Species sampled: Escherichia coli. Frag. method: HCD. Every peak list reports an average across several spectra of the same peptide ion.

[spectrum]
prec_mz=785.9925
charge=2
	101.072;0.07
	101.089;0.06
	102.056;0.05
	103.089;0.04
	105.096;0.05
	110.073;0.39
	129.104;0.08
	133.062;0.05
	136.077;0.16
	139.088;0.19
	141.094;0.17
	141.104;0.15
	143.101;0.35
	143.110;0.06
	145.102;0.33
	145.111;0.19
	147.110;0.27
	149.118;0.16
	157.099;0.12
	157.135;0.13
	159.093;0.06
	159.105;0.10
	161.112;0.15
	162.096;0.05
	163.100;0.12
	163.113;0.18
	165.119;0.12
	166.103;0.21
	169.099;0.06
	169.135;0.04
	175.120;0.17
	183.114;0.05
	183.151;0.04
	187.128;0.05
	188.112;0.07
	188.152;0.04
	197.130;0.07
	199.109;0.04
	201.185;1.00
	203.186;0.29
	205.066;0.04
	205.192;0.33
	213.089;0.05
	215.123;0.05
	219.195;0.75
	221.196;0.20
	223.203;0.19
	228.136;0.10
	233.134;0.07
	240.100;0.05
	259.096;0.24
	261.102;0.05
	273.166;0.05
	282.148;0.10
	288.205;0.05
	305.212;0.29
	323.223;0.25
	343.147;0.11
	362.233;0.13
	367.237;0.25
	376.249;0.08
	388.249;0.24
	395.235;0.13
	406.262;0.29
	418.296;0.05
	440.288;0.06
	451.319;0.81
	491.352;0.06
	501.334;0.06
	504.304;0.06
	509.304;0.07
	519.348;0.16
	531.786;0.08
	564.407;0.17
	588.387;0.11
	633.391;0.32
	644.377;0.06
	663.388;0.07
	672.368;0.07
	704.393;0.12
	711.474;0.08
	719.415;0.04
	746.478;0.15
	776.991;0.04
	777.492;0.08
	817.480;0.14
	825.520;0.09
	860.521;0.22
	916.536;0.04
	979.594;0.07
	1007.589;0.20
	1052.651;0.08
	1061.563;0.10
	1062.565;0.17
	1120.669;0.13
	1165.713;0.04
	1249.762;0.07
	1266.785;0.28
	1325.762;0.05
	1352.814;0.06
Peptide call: [iTRAQ8plex]-TLNLNFIK[iTRAQ8plex]
Confidence: 0.99
PTMs: an iTRAQ 8-plex tag on the N-terminus and an iTRAQ 8-plex tag on K8; Calculated mass: 1569.9704 Da; Intensity explained: 23%; Bond coverage: 7 of 7; Protein match: Bifunctional purine biosynthesis protein PurH (purH, P15639); Protein positions: 215-222; Stretches of unproven order: none
Marked peaks: y1 = 451.32 | y2 = 564.41 | y3 = 711.47 | y4 = 825.52 | y6 = 1052.65 | b1 = 406.26 | b2 = 519.35 | b3 = 633.39 | b4 = 746.48 | b5 = 860.52 | b6 = 1007.59 | b7 = 1120.67 | b2-H2O = 501.33 | a2 = 491.35 | a6 = 979.59 | parent-H2O²⁺ = 776.99 | parent-NH3²⁺ = 777.49 | intact tag = 305.21